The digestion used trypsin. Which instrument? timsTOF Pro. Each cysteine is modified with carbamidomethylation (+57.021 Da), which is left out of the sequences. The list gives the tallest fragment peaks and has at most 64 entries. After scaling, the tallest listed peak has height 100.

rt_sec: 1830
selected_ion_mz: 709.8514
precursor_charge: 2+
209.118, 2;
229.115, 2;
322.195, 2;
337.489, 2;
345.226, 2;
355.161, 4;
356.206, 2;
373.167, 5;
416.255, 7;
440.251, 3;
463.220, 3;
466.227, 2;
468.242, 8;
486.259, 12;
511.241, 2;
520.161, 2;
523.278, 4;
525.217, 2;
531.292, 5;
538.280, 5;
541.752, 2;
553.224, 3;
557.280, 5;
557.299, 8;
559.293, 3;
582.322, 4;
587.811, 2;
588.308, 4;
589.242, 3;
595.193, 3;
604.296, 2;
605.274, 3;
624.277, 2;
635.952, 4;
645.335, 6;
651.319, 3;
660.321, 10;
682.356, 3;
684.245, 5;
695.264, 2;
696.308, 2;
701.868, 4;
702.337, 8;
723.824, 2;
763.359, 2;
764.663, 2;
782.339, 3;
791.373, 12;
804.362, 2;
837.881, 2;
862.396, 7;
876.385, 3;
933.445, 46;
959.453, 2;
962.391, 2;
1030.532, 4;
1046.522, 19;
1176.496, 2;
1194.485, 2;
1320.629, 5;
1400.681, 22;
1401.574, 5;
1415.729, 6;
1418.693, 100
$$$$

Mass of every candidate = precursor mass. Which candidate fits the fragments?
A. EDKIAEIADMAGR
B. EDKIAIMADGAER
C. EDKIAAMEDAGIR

Option C, EDKIAAMEDAGIR.

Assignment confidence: almost certain, 99%
Ion assignments: 1418.693 p; 933.445 y9; 1046.522 y10; 791.373 y7; 486.259 b4; 660.321 y6; 557.299 b5; 468.242 b4-H2O; 416.255 y4; 862.396 y8; 645.335 y12++; 373.167 b3; 531.292 y5; 355.161 b3-H2O; 345.226 y3; 587.811 y11++